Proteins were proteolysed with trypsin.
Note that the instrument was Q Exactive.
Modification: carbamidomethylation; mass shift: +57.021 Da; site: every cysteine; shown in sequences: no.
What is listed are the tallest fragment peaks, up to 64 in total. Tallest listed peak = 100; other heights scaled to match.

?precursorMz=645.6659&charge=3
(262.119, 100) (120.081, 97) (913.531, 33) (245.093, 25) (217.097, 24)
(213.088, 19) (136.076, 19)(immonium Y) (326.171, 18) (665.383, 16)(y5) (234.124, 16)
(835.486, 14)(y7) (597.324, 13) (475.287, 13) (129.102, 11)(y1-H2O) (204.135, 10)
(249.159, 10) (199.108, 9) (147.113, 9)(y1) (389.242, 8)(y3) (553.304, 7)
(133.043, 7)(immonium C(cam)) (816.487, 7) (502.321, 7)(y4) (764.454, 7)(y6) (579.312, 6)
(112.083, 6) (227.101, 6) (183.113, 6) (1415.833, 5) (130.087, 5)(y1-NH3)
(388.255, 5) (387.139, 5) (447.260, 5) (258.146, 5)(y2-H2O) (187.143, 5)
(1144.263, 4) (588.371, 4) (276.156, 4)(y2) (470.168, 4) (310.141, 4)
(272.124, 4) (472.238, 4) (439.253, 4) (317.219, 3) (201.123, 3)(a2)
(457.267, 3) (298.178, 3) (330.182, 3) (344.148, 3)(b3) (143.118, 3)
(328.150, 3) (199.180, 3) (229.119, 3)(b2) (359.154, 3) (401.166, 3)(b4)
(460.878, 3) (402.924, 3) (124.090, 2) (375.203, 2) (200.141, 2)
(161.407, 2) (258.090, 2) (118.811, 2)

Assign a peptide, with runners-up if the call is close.
1. LDDGVCPETLAVYLLEK (99%)

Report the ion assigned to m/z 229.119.
Peak m/z 229.119 -> b2: the first 2 residues (LD), charge 1+.

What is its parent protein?
Aminotransferase (TPE_1960, S6A8U4, Treponema pedis), residues 570 to 586.

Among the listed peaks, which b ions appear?
b2, b3 and b4.

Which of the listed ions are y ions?
y1, y2, y3, y4, y5, y6 and y7.